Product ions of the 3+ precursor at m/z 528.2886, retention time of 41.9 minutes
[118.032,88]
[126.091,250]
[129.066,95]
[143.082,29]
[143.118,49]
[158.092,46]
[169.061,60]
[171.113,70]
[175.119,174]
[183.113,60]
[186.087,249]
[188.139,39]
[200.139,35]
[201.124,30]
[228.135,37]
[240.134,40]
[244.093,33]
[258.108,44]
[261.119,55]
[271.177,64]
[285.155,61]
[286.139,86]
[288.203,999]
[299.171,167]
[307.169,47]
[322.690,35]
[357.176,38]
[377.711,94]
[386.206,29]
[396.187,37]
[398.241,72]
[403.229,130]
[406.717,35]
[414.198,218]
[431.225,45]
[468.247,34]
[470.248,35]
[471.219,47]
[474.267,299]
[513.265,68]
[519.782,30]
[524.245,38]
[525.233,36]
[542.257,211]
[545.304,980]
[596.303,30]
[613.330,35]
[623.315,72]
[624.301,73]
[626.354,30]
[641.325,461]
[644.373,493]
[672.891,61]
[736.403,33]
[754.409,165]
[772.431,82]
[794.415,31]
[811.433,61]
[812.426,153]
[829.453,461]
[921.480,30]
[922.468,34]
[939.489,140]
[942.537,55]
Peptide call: GADK[Acetyl]QVIGQVAADLR - moderate, 80%; alternatively anything else - very weak, 20%
Marked peaks: 126.091 K(ac)-NH3 immonium, 129.066 b2, 143.082 int AA, 143.118 K(ac) immonium, 158.092 y1-NH3, 171.113 int IG, 175.119 y1, 186.087 int GQ, 200.139 int QV-CO, 228.135 int QV, 244.093 b3, 258.108 int AAD, 271.177 y2-NH3, 285.155 int GQV, 286.139 int DK[Acetyl], 288.203 y2, 299.171 int K[Acetyl]Q, 322.690 y6^2, 357.176 int ADK[Acetyl], 377.711 b7^2, 386.206 y3-NH3, 396.187 b4-H2O, 398.241 int K[Acetyl]QV, 403.229 y3, 406.717 y8-NH3^2, 414.198 b4, 470.248 b9^2, 474.267 y4, 513.265 int DK[Acetyl]QV, 519.782 b10^2, 524.245 b5-H2O, 525.233 b5-NH3, 542.257 b5, 545.304 y5, 613.330 a6, 623.315 b6-H2O, 624.301 b6-NH3, 641.325 b6, 644.373 y6, 736.403 b7-H2O, 754.409 b7, 772.431 y7, 811.433 b8, 812.426 y8-NH3, 829.453 y8, 921.480 b9-H2O, 922.468 b9-NH3, 939.489 b9, 942.537 y9

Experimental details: Sample details: method: data-dependent acquisition. Digestion protease: trypsin. Fragmentation | HCD.